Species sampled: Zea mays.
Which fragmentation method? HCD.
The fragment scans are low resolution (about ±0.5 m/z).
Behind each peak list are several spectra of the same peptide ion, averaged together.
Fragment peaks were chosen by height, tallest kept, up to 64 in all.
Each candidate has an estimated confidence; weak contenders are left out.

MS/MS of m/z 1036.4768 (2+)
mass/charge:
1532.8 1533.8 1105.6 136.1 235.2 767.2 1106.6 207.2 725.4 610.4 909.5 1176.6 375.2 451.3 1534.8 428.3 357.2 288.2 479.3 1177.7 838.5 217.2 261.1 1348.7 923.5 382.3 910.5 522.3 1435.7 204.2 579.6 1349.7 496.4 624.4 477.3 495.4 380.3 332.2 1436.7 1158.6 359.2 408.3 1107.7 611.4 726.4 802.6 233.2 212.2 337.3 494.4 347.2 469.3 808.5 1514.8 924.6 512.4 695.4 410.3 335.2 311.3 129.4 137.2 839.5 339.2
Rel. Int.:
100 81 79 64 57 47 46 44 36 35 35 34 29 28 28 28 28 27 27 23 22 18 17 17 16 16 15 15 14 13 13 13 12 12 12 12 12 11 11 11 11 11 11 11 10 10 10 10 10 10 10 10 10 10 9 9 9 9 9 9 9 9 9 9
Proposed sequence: AYFSAPSGDAPVALDMGSMGK
How sure: high
Chemical formula: C90H138N22O30S2
Intensity explained: 70%
Backbone bonds with an ion: 15 of 20
Fragment matches: y16 1532.8; y16 13C 1533.8; y11 1105.6; imm Y 136.1; b2 235.2; y16++ 767.2; y11 13C 1106.6; a2 207.2; y7 725.4; y6 610.4; y9 909.5; y12 1176.6; b4-H2O 451.3; y5 479.3; y12 13C 1177.7; y8 838.5; b2-H2O 217.2; y14 1348.7; b3 382.3; y9 13C 910.5; b5-H2O 522.3; y15 1435.7; y2 204.2; y14 13C 1349.7; y15 13C 1436.7; y12-H2O 1158.6; y6 13C 611.4; y7 13C 726.4; y17++ 802.6; b4 469.3; y16-H2O 1514.8; a5 512.4; y3 335.2; y8 13C 839.5